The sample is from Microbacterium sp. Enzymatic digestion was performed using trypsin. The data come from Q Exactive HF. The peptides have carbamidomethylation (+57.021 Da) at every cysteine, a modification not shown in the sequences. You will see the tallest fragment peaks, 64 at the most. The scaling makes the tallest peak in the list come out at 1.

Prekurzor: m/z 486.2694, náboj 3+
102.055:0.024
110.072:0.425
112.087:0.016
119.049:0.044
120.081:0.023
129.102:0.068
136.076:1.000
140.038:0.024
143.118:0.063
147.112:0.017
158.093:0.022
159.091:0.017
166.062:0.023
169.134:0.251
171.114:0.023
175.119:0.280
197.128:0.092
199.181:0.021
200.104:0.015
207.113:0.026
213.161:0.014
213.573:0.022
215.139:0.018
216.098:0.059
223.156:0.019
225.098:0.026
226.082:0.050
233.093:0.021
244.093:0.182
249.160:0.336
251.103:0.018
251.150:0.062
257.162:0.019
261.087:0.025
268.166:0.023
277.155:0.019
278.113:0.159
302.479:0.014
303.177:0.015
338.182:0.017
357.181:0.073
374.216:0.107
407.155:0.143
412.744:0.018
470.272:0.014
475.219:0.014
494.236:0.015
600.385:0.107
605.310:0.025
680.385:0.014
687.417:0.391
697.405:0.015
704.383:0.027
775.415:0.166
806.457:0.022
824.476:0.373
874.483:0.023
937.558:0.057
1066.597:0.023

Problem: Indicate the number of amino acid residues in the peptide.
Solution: Residue count: 12.

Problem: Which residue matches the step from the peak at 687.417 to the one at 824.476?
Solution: A difference of 137.059 is observed; it matches histidine (H), residue mass 137.059.

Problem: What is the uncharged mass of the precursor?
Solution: Neutral mass = 3 × (m/z − 1.00728) = 1455.786 Da.

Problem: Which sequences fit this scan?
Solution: IYNEIHSLIAQR (99%)

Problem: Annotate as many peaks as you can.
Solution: 175.119 is y1+, 303.177 is y2+, 374.216 is y3+, 600.385 is y5+, 687.417 is y6+, 824.476 is y7+, 412.744 is y7++, 937.558 is y8+, 1066.597 is y9+, 277.155 is b2+, 158.093 is y1-NH3+, 470.272 is y4-NH3+, 806.457 is y7-H2O+, 249.160 is a2+, 200.104 is int. AQ, 216.098 is int. NE-CO, 223.156 is int. IH-CO, 225.098 is int. HS, 226.082 is int. NE-H2O, 244.093 is int. NE, 251.150 is int. IH, 278.113 is int. YN, 338.182 is int. IHS, 407.155 is int. YNE, 494.236 is int. NEIH, 102.055 is immonium E, 110.072 is immonium H, 112.087 is immonium R-NH3, 136.076 is immonium Y

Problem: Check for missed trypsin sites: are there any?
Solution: No, none.

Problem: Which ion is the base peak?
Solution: m/z 136.076 corresponds to immonium Y, i.e. the immonium ion of tyrosine.

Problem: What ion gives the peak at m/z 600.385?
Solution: m/z: 600.385 | Ion: y5+ | Description: the last 5 residues (LIAQR), charge 1+

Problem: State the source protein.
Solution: Bifunctional (P)ppGpp synthetase/guanosine-3',5'-bis(Diphosphate) 3'-pyrophosphohydrolase (NMQ05_08710, A0ACD4BAH1, Microbacterium maritypicum), residues 218 to 229; it is shared, with other genes numbering 1.